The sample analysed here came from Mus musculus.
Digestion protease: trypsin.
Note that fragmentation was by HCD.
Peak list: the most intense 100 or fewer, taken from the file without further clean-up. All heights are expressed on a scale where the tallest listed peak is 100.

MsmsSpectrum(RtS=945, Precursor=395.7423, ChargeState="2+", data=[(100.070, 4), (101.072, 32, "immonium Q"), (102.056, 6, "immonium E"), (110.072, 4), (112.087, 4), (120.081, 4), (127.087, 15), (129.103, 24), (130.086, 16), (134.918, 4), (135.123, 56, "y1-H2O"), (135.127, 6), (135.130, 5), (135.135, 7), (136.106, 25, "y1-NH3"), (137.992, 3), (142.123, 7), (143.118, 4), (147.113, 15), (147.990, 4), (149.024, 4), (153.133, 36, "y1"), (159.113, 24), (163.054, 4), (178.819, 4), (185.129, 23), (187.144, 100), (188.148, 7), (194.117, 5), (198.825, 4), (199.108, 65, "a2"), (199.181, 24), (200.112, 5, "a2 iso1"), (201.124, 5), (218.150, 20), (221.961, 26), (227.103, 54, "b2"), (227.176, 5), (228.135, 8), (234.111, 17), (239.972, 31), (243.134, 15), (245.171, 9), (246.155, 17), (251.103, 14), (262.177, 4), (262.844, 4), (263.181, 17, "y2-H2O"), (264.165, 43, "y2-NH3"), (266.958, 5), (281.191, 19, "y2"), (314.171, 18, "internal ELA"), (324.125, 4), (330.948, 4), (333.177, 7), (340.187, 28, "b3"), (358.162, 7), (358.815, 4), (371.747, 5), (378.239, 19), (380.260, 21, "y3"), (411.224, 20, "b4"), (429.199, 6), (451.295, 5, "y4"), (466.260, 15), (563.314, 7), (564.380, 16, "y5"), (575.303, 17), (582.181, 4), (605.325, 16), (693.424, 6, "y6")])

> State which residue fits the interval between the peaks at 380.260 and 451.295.
Gap 71.035: alanine (A), residue mass 71.037.

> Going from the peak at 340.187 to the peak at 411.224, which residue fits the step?
Measured gap 71.037 versus residue mass 71.037: a match to alanine (A).

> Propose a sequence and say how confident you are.
PELAVQK[Label:13C(6)]
Est. probability: 99%
Lower-ranked matches: nothing close

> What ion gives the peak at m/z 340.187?
m/z 340.187 is labelled b3, which refers to the first 3 residues (PEL), charge 1+.